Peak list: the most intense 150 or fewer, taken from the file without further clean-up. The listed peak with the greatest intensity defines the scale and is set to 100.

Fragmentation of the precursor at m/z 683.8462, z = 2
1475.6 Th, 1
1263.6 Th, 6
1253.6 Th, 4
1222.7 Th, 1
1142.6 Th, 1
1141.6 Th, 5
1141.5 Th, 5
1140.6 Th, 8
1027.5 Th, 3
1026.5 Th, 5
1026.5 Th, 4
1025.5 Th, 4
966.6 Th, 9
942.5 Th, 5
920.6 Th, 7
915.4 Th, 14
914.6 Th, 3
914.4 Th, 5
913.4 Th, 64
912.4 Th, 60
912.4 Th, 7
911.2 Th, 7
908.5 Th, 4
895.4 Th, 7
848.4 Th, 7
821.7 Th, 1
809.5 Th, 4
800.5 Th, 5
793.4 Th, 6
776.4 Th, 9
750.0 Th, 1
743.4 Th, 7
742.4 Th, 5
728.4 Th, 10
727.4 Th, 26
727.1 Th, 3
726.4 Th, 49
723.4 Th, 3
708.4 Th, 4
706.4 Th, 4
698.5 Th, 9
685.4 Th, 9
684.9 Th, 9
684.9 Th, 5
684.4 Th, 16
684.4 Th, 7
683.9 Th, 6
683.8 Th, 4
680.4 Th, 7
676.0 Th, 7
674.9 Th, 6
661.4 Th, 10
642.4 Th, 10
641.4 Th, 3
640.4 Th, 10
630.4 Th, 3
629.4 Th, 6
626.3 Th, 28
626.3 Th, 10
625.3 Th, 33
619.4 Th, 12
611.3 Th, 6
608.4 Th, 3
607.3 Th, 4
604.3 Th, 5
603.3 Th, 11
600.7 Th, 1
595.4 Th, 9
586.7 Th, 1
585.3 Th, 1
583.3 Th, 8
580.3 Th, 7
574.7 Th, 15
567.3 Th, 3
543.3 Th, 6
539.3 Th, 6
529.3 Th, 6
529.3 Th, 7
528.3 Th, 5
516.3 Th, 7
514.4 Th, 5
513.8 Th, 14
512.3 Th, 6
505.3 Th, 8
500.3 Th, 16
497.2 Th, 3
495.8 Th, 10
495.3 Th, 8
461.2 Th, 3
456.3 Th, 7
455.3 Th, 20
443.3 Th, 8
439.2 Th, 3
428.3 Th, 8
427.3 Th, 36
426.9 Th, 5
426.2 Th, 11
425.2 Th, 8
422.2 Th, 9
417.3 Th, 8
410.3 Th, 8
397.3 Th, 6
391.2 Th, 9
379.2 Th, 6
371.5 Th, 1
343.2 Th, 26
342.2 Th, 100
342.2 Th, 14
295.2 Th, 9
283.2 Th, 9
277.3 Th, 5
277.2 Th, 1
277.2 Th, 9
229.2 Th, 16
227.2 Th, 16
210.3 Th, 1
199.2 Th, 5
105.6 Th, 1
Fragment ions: 391.2 -> y3; 625.3 -> y5; 726.4 -> y6; 912.4 -> y7; 1025.5 -> y8; 1140.6 -> y9; 1253.6 -> y10; 227.2 -> b2; 342.2 -> b3; 455.3 -> b4; 641.4 -> b5; 742.4 -> b6; 607.3 -> y5-H2O; 708.4 -> y6-H2O; 895.4 -> y7-NH3; 199.2 -> a2; 427.3 -> a4; 674.9 -> p-H2O²⁺; 456.3 -> b4 isotope; 626.3 -> y5 isotope; 1141.5 -> y9 isotope
Sequences that fit: {"LLDIWTSFDEK": "90%"}
PTMs: none; Molecular formula: C64H95N13O20; Calculated monoisotopic mass: 1365.6816 Da; Explained intensity: 35%; Source protein: Transcription factor tau 138 kDa subunit (TFC3, P34111); Residues: 826-836; Protein's organism: Saccharomyces cerevisiae; Order not shown by the fragments: S7-F8, D9-K11

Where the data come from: Species sampled: Saccharomyces cerevisiae. The sample: strain: BY4741; material: isolated vacuoles; genotype: vps35 deletion; time: stationary phase. Protein cleavage by trypsin. Low-resolution MS/MS; allow 0.5 m/z on fragment masses.